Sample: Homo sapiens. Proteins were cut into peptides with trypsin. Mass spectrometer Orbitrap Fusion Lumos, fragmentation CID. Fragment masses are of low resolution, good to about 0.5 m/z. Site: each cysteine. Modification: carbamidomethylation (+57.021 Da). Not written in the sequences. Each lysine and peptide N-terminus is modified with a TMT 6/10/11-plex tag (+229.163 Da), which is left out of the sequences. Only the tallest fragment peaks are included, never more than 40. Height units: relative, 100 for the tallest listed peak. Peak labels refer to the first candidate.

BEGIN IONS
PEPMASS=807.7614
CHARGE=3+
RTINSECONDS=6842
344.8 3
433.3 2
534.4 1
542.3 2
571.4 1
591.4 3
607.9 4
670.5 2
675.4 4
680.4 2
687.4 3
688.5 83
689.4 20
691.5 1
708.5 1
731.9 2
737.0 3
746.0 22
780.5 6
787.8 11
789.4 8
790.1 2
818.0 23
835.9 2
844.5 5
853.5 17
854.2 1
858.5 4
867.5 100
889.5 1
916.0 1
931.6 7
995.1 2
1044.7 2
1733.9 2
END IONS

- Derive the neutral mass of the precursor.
  Evaluating 3 × (m/z − 1.00728) gives 2420.262 Da.

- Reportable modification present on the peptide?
  Modifications to report: none.

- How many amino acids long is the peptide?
  19 residues in total.

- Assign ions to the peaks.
  y2+	433.3
y3+	534.4
y4+	591.4
y5+	688.5
y5++	344.8
y7+	844.5
y8+	931.6
y9+	1044.7
b3+	571.4
b4+	708.5
b8++	542.3
b9++	607.9
b11++	746.0
b12++	789.4
b13++	818.0
b14+	1733.9
b14++	867.5
b11-H2O++	737.0
b12-H2O++	780.5
b14-H2O++	858.5

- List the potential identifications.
  #1 LLDHTGGCMYISGVPGTGK	99%

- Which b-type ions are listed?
  b3, b4, b8, b9, b11, b12, b13 and b14.

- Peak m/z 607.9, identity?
  The ion b9++ gives the peak at m/z 607.9; it corresponds to the first 9 residues (LLDHTGGCM), charge 2+.

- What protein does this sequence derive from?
  Origin recognition complex subunit 1 (ORC1, Q13415), residues 522 to 540.

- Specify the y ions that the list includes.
  y2, y3, y4, y5, y7, y8 and y9.